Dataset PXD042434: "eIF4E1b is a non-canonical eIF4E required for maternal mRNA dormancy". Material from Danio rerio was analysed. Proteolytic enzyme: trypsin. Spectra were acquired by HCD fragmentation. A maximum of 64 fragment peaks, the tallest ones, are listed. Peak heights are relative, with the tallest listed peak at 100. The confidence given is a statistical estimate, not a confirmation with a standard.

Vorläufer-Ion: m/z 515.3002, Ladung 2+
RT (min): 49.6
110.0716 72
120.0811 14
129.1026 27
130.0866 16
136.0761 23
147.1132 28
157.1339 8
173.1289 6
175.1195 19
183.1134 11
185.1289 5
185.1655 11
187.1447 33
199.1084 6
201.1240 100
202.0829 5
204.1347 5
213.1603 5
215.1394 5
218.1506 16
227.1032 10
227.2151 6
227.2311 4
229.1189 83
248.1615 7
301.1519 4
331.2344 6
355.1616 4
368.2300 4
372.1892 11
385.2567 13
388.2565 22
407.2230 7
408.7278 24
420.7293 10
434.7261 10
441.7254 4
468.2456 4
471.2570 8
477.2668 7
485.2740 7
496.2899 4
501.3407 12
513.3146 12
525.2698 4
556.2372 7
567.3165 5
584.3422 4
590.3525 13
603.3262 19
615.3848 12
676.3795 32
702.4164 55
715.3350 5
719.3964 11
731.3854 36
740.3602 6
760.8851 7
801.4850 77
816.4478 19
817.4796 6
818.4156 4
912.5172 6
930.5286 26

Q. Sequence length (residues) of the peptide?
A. A total of 10 residues.

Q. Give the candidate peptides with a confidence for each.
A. VEVSNLGIAK (99%)

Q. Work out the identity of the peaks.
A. y1 147.1132, y2 218.1506, y3 331.2344, y4 388.2565, y5 501.3407, y6 615.3848, y7 702.4164, y8 801.4850, y9 930.5286, b2 229.1189, y1-H2O 129.1026, y1-NH3 130.0866, y9-H2O 912.5172, a2 201.1240, internal IA-CO 157.1339, internal IA 185.1289, internal SN 202.0829, internal VSN 301.1519, internal SNLG 372.1892

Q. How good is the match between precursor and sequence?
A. The computed m/z is 515.3006; the error is therefore -0.7 ppm.